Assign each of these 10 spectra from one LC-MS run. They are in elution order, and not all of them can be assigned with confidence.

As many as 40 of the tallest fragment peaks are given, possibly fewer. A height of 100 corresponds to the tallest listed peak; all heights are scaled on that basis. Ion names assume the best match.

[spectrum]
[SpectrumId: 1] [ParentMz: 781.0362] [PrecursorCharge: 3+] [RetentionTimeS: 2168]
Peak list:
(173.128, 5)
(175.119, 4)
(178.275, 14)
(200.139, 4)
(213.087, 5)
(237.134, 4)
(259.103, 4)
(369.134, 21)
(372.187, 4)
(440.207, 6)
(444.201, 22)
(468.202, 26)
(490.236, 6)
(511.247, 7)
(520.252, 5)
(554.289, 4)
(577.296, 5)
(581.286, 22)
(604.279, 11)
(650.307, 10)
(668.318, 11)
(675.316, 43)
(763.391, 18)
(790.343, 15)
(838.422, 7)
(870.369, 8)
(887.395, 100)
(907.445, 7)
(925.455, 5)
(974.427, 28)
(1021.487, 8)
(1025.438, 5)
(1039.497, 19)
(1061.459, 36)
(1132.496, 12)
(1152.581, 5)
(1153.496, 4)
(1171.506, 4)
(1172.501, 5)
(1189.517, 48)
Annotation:
m/z 175.119: y1
m/z 490.236: y4
m/z 604.279: y5
m/z 675.316: y6
m/z 790.343: y7
m/z 887.395: y8
m/z 444.201: y8^2+
m/z 974.427: y9
m/z 1061.459: y10
m/z 1132.496: y11
m/z 1189.517: y12
m/z 369.134: b3
m/z 468.202: b4
m/z 581.286: b5
m/z 668.318: b6
m/z 838.422: b8
m/z 925.455: b9
m/z 1039.497: b10
m/z 520.252: b10^2+
m/z 1152.581: b11
m/z 870.369: y8-NH3
m/z 1171.506: y12-H2O
m/z 1172.501: y12-NH3
m/z 650.307: b6-H2O
m/z 763.391: b7-H2O
m/z 907.445: b9-H2O
m/z 1021.487: b10-H2O
m/z 511.247: b10-H2O^2+
m/z 440.207: a4
m/z 213.087: int. PD
m/z 237.134: int. HV
m/z 259.103: int. GSN
m/z 372.187: int. IGSN
Proposed peptides:
- AC(+57.02)HVISIGSNIGASSPDANSNNR (prob. 0.99)
PTMs: carbamidomethylation on C2
Calculated monoisotopic mass: 2340.0877 Da
Protein match: DNA replication licensing factor MCM6 (MCM6, P53091)
Residues: 456-478

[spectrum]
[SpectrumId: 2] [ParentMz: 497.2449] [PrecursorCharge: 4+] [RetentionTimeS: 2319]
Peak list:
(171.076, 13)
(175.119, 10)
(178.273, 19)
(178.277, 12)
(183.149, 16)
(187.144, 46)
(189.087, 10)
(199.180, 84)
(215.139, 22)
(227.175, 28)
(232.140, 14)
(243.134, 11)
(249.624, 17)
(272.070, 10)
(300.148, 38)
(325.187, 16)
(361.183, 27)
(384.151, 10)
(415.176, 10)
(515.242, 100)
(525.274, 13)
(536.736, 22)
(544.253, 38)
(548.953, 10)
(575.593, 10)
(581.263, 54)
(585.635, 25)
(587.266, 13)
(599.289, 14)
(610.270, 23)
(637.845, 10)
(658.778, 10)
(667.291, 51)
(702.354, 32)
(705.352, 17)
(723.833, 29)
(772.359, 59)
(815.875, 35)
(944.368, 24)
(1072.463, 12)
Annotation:
m/z 175.119: y1
m/z 232.140: y2
m/z 361.183: y3
m/z 249.624: y4^2+
m/z 599.289: y5
m/z 300.148: y5^2+
m/z 415.176: y7^2+
m/z 944.368: y8
m/z 1072.463: y9
m/z 536.736: y9^2+
m/z 610.270: y10^2+
m/z 667.291: y11^2+
m/z 723.833: y12^2+
m/z 772.359: y13^2+
m/z 515.242: y13^3+
m/z 815.875: y14^2+
m/z 544.253: y14^3+
m/z 587.266: y15^3+
m/z 227.175: b2
m/z 658.778: y11-NH3^2+
m/z 199.180: a2
m/z 215.139: int. IE-CO
m/z 243.134: int. IE
m/z 325.187: int. PLN
Proposed peptides:
- IIESPLNFKDDDTHEGR (prob. 0.99)
PTMs: none
Calculated monoisotopic mass: 1984.9490 Da
Protein match: DNA replication regulator SLD3 (SLD3, P53135)
Residues: 619-635

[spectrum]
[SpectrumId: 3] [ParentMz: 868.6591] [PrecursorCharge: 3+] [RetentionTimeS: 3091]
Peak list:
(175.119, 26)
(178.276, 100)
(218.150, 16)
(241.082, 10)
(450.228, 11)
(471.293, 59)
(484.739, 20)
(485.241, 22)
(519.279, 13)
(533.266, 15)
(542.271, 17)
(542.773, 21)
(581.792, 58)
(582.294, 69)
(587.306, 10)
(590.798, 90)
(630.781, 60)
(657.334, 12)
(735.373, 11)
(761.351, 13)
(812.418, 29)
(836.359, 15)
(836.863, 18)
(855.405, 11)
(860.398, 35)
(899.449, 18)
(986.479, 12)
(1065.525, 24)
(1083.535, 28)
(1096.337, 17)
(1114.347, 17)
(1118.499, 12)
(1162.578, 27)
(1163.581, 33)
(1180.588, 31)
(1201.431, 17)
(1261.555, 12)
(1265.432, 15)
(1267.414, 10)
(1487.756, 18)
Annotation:
m/z 175.119: y1
m/z 587.306: y4
m/z 812.418: y6
m/z 899.449: y7
m/z 450.228: y7^2+
m/z 986.479: y8
m/z 1083.535: y9
m/z 542.271: y9^2+
m/z 1180.588: y10
m/z 590.798: y10^2+
m/z 484.739: y8-H2O^2+
m/z 1065.525: y9-H2O
m/z 533.266: y9-H2O^2+
m/z 1162.578: y10-H2O
m/z 581.792: y10-H2O^2+
m/z 241.082: b2-H2O
m/z 485.241: y8-H2O^2+ isotope
m/z 542.773: y9^2+ isotope
m/z 582.294: y10-H2O^2+ isotope
m/z 1163.581: y10-H2O isotope
Proposed peptides:
- EEDDS(+79.97)DS(+79.97)ENELPPSSPQQHFR selected as M+1 (prob. 0.65)
- EEDDS(+79.97)DSENELPPS(+79.97)SPQQHFR selected as M+1 (prob. 0.15)
- EEDDSDS(+79.97)ENELPPS(+79.97)SPQQHFR selected as M+1 (prob. 0.10)
The doubt is over which residue is modified.
Protein match: DNA replication licensing factor MCM2 (MCM2, P29469)
Residues: 10-30

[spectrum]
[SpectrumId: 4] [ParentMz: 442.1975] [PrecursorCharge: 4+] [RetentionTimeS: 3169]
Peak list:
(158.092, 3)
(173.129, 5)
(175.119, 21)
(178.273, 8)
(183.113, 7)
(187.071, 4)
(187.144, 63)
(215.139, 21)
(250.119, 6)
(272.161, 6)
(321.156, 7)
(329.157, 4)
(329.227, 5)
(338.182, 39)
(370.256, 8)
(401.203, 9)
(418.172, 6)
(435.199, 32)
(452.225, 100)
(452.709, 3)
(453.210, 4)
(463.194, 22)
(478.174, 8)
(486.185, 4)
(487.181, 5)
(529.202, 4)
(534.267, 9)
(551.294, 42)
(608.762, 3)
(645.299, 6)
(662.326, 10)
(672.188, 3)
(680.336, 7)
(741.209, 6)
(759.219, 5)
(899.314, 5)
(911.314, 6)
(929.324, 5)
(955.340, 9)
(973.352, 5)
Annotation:
m/z 175.119: y1
m/z 338.182: y2
m/z 452.225: y3
m/z 551.294: y4
m/z 680.336: y5
m/z 215.139: b2
m/z 272.161: b3
m/z 401.203: b4
m/z 973.352: b9
m/z 158.092: y1-NH3
m/z 321.156: y2-NH3
m/z 435.199: y3-NH3
m/z 534.267: y4-NH3
m/z 662.326: y5-H2O
m/z 608.762: y10-H2O^2+
m/z 955.340: b9-H2O
m/z 187.144: a2
m/z 187.071: int. GE
Proposed peptides:
- TLGEMNSESLEVNYR plus an aluminium ion in place of three protons (+23.958 Da), site not determined (prob. 0.90)
Protein match: DNA replication licensing factor MCM2 (MCM2, P29469)
Residues: 233-247

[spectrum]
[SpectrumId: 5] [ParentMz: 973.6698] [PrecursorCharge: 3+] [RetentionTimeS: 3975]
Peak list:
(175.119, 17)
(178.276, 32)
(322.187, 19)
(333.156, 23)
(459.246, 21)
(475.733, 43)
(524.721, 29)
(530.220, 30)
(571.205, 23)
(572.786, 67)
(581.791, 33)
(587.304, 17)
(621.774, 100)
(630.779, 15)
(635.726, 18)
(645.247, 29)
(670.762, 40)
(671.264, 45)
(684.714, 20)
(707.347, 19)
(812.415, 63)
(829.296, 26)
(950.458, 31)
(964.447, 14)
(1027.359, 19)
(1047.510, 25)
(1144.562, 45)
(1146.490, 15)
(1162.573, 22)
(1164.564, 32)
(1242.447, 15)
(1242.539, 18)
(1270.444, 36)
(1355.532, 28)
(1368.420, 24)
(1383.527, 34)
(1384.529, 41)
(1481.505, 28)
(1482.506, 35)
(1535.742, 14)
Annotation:
m/z 175.119: y1
m/z 322.187: y2
m/z 459.246: y3
m/z 587.304: y4
m/z 812.415: y6
m/z 670.762: y10^2+
m/z 530.220: b4
m/z 645.247: b5
m/z 524.721: y8-H3PO4^2+
m/z 1242.539: y10-H3PO4
m/z 621.774: y10-H3PO4^2+
m/z 829.296: b7-H3PO4
m/z 1368.420: b11-H3PO4
m/z 684.714: b11-H3PO4^2+
m/z 1481.505: b12-H3PO4
m/z 671.264: y10^2+ isotope
m/z 1482.506: b12-H3PO4 isotope
Proposed peptides:
- REEDDS(+79.97)DS(+79.97)ENELPPS(+79.97)S(+79.97)PQQHFR (prob. 0.95)
PTMs: phosphorylation on S6, phosphorylation on S8, phosphorylation on S15 and phosphorylation on S16
Calculated monoisotopic mass: 2917.9872 Da
Protein match: DNA replication licensing factor MCM2 (MCM2, P29469)
Residues: 9-30

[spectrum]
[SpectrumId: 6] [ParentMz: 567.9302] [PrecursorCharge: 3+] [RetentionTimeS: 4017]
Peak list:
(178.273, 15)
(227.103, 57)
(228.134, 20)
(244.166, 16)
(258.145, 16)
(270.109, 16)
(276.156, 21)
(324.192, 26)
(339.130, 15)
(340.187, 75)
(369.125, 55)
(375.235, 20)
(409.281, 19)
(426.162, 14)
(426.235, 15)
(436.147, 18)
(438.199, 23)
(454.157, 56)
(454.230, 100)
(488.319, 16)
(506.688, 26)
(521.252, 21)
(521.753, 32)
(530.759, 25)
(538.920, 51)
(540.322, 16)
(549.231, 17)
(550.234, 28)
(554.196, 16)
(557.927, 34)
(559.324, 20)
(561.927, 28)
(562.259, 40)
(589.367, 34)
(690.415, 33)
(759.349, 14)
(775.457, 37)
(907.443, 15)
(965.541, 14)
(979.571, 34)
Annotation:
m/z 375.235: y3
m/z 488.319: y4
m/z 589.367: y5
m/z 690.415: y6
m/z 965.541: y8
m/z 759.349: y13^2+
m/z 538.920: y14^3+
m/z 339.130: b4-H2O
m/z 454.157: b5-NH3
m/z 561.927: precursor-H2O^3+
m/z 562.259: precursor-NH3^3+
m/z 270.109: int. PGD
Proposed peptides:
- SPGDNIDFQTTILSR with a calcium ion in place of two protons (+37.947 Da) (unlocalised) (prob. 0.40)

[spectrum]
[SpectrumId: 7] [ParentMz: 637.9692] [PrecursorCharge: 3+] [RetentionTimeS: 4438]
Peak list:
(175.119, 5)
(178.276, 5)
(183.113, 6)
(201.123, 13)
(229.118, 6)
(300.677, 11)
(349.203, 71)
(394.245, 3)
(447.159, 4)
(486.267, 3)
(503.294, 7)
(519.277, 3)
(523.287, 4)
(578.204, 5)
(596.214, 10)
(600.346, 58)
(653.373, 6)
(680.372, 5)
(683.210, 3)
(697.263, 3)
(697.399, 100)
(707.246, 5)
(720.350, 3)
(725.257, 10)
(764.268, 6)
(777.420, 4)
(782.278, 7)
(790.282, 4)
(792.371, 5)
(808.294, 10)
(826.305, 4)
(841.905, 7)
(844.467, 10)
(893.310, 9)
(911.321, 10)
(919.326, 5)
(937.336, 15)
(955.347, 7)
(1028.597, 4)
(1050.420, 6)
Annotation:
m/z 175.119: y1
m/z 503.294: y4
m/z 600.346: y5
m/z 300.677: y5^2+
m/z 697.399: y6
m/z 349.203: y6^2+
m/z 844.467: y7
m/z 229.118: b2
m/z 596.214: b5
m/z 725.257: b6
m/z 826.305: b7
m/z 955.347: b8
m/z 486.267: y4-NH3
m/z 680.372: y6-NH3
m/z 578.204: b5-H2O
m/z 707.246: b6-H2O
m/z 808.294: b7-H2O
m/z 937.336: b8-H2O
m/z 1050.420: b9-H2O
m/z 201.123: a2
m/z 697.263: a6
m/z 523.287: int. PPNLT
Proposed peptides:
- EVVEDETELFPPNLTR, carrying an aluminium ion in place of three protons (+23.958 Da) at an undetermined site (prob. 0.90)
Protein match: DNA replication licensing factor MCM7 (MCM7, P38132)
Residues: 183-198

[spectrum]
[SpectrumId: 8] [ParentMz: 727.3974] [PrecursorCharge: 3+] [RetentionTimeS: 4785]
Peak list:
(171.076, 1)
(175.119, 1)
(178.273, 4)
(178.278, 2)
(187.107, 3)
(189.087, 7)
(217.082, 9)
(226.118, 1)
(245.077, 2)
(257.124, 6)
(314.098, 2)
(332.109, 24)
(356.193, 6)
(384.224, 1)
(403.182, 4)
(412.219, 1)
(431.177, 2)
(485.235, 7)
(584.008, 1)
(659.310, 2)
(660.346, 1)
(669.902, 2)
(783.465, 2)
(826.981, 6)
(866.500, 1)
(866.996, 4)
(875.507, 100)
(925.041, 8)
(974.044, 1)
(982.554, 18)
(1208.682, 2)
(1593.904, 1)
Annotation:
m/z 175.119: y1
m/z 669.902: y10^2+
m/z 783.465: y12^2+
m/z 826.981: y13^2+
m/z 875.507: y14^2+
m/z 925.041: y15^2+
m/z 982.554: y16^2+
m/z 217.082: b2
m/z 332.109: b3
m/z 431.177: b4
m/z 1208.682: y9-NH3
m/z 866.500: y14-H2O^2+
m/z 866.996: y14-NH3^2+
m/z 974.044: y16-NH3^2+
m/z 314.098: b3-H2O
m/z 189.087: a2
m/z 403.182: a4
m/z 245.077: int. ED
m/z 257.124: int. QQ
m/z 412.219: int. PSNI
Proposed peptides:
- SEDVPSNILQLLQQK(+42.01)NRR (prob. 0.35)

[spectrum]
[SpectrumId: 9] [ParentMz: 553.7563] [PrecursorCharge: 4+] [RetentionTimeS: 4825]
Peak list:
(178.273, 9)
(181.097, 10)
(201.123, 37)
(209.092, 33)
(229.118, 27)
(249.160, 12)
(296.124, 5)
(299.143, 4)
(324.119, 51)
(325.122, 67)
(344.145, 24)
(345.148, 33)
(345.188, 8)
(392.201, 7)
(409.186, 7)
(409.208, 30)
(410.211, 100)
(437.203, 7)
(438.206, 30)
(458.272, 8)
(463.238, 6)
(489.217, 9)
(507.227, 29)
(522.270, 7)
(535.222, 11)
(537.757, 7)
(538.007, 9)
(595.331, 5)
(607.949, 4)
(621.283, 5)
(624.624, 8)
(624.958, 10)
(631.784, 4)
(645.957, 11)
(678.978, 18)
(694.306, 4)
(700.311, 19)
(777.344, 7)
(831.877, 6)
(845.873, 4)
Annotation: nothing assigned
Proposed peptides: unidentified

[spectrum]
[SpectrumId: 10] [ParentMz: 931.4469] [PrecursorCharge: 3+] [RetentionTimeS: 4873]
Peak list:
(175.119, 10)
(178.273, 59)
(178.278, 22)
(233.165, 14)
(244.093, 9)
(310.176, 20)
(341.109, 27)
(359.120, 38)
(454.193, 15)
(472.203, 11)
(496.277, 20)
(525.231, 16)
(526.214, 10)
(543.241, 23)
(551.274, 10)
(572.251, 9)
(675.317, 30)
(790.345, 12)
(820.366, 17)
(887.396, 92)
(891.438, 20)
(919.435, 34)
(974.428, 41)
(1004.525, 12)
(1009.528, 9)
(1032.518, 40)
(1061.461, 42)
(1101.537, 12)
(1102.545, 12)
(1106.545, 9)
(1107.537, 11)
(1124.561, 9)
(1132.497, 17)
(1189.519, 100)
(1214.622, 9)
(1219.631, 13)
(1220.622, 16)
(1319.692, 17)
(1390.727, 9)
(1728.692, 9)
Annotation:
m/z 175.119: y1
m/z 675.317: y6
m/z 790.345: y7
m/z 887.396: y8
m/z 974.428: y9
m/z 1061.461: y10
m/z 1132.497: y11
m/z 1189.519: y12
m/z 820.366: b7
m/z 919.435: b8
m/z 1032.518: b9
m/z 1101.537: b10-H2O
m/z 551.274: b10-H2O^2+
m/z 1214.622: b11-H2O
m/z 891.438: a8
m/z 1004.525: a9
m/z 1102.545: b10-H2O isotope
Proposed peptides:
- ISFLAC(+47.98)HVISIGSNIGASSPDANSNNR (prob. 0.35)

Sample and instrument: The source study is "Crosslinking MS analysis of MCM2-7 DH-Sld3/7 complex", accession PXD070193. Source organism: Saccharomyces cerevisiae. Crosslinking mass spectrometry was used to check the 3D organisation of the phosphorylated MCM2-7 double hexamer bound to Sld3-Sld7, especially the flexible Sld3/7 regions, in support of cryo-EM models. A single BS3-crosslinked preparation was digested and fractionated by size exclusion chromatography, and each fraction was analysed by LC-MS/MS, with some fractions injected twice. The peptides result from digestion with trypsin. Acquired on Orbitrap Fusion Lumos.